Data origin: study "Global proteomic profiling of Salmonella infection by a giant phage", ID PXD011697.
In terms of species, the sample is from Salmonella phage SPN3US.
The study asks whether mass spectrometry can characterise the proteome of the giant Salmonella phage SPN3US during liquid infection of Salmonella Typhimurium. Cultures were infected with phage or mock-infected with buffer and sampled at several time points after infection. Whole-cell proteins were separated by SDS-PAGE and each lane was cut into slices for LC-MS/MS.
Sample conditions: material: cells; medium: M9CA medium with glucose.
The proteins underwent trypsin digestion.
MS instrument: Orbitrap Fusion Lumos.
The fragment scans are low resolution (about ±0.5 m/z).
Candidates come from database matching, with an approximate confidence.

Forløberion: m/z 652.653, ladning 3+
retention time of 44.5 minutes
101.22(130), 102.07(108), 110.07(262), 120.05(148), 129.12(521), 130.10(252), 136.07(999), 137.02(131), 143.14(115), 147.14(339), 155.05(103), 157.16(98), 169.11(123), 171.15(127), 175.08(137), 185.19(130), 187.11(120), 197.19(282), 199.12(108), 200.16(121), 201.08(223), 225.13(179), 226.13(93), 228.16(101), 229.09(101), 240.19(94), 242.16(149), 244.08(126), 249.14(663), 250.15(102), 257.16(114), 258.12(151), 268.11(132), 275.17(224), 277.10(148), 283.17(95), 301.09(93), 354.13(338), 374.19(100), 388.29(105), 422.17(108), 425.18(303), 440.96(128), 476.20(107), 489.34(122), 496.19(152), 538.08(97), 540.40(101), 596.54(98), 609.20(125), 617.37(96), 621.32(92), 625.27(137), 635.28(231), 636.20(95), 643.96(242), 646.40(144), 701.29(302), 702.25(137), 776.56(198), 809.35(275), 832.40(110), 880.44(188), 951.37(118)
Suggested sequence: YLQALNEGTHQPDDVQK (prob. 0.99)
PTMs: none; Cleavages seen: 9 of 16; Observed mass: 1954.937 Da; Stretches of unproven order: Y1-L2, L5-E7, G8-Q11, P12-D13
Peak labels: imm H 110.07 | y1-H2O 129.12 | imm Y 136.07 | y1 147.14 | a2 249.14 | y2-H2O 257.16 | y2-NH3 258.12 | y2 275.17 | b2 277.10 | y3 374.19 | b4 476.20 | y4 489.34 | y6 701.29 | y6 iso1 702.25 | y14²⁺ 776.56 | b7 832.40